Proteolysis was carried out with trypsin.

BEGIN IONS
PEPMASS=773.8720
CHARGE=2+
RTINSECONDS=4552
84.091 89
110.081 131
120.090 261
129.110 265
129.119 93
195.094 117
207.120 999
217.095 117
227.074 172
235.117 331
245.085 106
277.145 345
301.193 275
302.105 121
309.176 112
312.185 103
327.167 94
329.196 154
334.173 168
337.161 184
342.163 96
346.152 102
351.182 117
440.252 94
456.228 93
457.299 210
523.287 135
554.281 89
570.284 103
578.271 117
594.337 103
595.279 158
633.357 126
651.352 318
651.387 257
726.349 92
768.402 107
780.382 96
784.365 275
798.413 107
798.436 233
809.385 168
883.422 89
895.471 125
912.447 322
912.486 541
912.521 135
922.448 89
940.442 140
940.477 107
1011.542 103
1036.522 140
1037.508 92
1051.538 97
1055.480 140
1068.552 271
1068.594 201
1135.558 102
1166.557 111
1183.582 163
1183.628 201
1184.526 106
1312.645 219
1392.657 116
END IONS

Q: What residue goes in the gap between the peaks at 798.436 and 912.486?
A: The gap equals 114.050 and corresponds to asparagine (N), which has a residue mass of 114.043.

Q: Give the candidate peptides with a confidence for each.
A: SFEDGVNFGHRPGK - confident, 99%

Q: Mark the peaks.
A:
- y8, 912.486
- y6, 651.352
- y10, 1068.552
- y7, 798.436
- y12, 1312.645
- y11, 1183.582
- b2-H2O, 217.095
- y11-NH3, 1166.557
- y9, 1011.542
- y5, 594.337
- y10-NH3, 1051.538
- y4-NH3, 440.252

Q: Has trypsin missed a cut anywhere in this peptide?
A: There are none.

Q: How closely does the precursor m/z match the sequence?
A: Calculation gives m/z 773.8735, hence an error of -1.9 ppm.

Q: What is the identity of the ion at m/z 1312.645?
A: The m/z 1312.645 peak is y12, meaning the last 12 residues (EDGVNFGHRPGK), charge 1+.